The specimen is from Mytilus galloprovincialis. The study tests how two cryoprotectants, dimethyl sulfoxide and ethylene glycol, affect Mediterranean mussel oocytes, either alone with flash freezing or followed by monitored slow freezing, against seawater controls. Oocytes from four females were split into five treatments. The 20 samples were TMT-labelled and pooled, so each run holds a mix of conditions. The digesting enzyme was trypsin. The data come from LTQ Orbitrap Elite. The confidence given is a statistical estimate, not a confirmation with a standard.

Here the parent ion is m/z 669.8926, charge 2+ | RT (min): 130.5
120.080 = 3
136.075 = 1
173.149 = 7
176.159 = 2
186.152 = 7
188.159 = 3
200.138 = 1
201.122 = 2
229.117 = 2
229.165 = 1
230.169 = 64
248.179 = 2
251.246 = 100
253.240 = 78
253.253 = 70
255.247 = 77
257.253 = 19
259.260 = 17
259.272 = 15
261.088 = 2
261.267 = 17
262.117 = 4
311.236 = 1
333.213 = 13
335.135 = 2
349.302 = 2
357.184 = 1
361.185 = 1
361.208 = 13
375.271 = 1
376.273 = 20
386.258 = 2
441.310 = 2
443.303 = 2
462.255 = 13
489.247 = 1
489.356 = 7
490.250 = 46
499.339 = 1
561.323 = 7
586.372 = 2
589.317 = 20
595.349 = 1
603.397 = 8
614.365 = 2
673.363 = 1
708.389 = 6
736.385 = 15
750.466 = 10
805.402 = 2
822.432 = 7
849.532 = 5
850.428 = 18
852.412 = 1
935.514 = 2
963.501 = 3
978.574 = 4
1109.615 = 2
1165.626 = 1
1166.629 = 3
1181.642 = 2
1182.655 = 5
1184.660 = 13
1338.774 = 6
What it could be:
1. [TMT6plex]-MEVFNIK[TMT6plex] (firm)
Modified residues: a TMT 6/10/11-plex tag on the N-terminus and a TMT 6/10/11-plex tag on K7 | Precursor mass error: -5.7 ppm | Bond coverage: 6 of 6 | Protein match: Vitellogenin domain-containing protein (MGAL_10B034052, A0A8B6EE10) | Taxon: Mytilus galloprovincialis | Neutral mass: 1337.771 Da | Order not fixed by the main ion series: none
Labelled peaks:
230.169: tag ion
490.250: b2
589.317: b3
376.273: y1
850.428: b5
736.385: b4
361.208: b1
462.255: a2
333.213: a1
750.466: y4
603.397: y3
489.356: y2
561.323: a3
822.432: a5
708.389: a4
1338.774: precursor
849.532: y5
978.574: y6
120.080: F immonium
586.372: y3-NH3
361.185: int(VFN)